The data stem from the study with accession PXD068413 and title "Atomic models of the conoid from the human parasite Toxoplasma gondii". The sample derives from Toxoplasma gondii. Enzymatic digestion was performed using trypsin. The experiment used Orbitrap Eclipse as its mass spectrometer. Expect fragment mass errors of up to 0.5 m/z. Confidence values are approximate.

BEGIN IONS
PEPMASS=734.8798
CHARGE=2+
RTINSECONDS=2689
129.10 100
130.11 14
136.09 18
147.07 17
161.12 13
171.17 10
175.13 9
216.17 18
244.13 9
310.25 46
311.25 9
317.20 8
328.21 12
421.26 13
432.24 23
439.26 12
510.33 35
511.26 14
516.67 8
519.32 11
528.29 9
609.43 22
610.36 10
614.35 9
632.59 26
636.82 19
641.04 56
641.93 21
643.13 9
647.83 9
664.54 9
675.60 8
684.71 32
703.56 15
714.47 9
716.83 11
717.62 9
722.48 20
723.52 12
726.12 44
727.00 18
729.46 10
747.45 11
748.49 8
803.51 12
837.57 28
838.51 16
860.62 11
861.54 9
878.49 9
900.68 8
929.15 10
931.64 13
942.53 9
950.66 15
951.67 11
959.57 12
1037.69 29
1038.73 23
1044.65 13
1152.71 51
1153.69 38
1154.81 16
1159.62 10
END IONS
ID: TSKDSLDIVAEYK (firm, 99%)
Calculated monoisotopic mass: 1467.7457 Da | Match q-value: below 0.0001 | Order taken from the database: none
Labelled peaks: 129.10 (y1-H2O), 641.04 (y11++), 1152.71 (y10), 310.25 (y2), 726.12 (precursor-H2O++), 1153.69 (y10 isotope), 510.33 (y4), 684.71 (y12++), 1037.69 (y9), 837.57 (y7), 1038.73 (y9 isotope), 432.24 (b4), 609.43 (y5), 722.48 (y6), 136.09 (Imm-Y), 147.07 (y1), 838.51 (y7 isotope), 950.66 (y8), 511.26 (y4 isotope), 421.26 (y3-H2O), 931.64 (a9), 161.12 (a2), 723.52 (y6 isotope), 959.57 (b9), 439.26 (y3), 747.45 (b7), 519.32 (b5), 951.67 (y8 isotope), 860.62 (b8), 1159.62 (b11), 610.36 (y5 isotope), 171.17 (b2-H2O), 729.46 (b7-H2O), 942.53 (b9-NH3), 614.35 (b6-H2O), 317.20 (b3), 675.60 (y12-H2O++)